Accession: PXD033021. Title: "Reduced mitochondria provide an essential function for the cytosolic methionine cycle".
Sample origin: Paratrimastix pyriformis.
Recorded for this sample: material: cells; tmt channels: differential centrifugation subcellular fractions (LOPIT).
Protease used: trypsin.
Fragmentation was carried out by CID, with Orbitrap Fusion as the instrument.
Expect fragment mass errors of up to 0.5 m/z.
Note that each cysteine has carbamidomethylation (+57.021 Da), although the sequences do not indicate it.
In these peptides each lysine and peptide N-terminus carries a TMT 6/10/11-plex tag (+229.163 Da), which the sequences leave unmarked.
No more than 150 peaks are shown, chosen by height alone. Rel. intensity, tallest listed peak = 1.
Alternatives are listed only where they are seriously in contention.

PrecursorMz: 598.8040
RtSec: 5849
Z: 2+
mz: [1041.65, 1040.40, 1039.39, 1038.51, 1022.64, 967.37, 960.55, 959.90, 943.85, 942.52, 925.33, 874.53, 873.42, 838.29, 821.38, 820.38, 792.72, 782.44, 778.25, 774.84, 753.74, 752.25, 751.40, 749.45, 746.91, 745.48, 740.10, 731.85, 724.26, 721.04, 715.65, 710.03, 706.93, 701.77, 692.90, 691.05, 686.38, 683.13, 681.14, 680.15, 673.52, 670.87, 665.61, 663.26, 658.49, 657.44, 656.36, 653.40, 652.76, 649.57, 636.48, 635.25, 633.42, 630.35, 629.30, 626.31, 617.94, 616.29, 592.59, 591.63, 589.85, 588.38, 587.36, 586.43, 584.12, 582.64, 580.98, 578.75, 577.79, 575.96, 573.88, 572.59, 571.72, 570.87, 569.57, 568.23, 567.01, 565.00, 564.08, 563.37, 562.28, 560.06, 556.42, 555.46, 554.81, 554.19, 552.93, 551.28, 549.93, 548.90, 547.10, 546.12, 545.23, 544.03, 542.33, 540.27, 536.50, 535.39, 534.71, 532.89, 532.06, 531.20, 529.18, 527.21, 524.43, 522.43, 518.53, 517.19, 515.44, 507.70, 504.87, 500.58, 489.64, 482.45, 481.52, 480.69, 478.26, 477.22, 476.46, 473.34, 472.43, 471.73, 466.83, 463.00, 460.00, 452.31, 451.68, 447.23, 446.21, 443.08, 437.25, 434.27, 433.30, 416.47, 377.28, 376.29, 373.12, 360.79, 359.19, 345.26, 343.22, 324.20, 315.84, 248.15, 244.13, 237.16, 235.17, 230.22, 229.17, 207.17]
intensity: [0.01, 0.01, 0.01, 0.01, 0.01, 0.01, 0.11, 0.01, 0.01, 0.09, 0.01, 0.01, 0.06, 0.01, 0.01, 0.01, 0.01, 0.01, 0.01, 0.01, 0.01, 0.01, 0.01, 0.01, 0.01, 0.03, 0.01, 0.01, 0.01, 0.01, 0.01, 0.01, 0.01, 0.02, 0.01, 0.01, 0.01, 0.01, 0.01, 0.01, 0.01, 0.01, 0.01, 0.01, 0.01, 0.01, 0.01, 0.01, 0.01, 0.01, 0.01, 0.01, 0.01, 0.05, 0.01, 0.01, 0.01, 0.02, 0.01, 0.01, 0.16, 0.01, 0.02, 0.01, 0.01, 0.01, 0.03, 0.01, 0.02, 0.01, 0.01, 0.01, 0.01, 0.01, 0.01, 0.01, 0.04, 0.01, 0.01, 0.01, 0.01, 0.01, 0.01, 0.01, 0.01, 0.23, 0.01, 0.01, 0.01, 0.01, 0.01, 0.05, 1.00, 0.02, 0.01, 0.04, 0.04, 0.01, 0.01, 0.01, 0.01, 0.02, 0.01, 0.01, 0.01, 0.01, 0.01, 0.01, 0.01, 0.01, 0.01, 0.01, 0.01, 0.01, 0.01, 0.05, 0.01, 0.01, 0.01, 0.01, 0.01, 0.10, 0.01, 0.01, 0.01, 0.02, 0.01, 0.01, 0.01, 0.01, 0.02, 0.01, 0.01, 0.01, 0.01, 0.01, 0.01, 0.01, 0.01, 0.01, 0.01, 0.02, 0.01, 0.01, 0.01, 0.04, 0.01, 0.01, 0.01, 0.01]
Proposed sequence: ESALDQSFA
Match probability: 99%
Molecular formula: C49[13C]4H82N11[15N]O19
Intensity explained: 20%
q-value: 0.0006
Protein: Trafficking protein particle complex subunit (PAPYR_7295, A0ABQ8UDG2)
Protein positions: 175-183
Organism: Paratrimastix pyriformis
Observed mass: 1195.593 Da
Interpreted peaks: {"237.16": "y2", "324.20": "y3", "589.85": "precursor-H2O++", "630.35": "b4", "745.48": "b5", "873.42": "b6", "874.53": "b6 M+1", "942.52": "b7-H2O", "960.55": "b7"}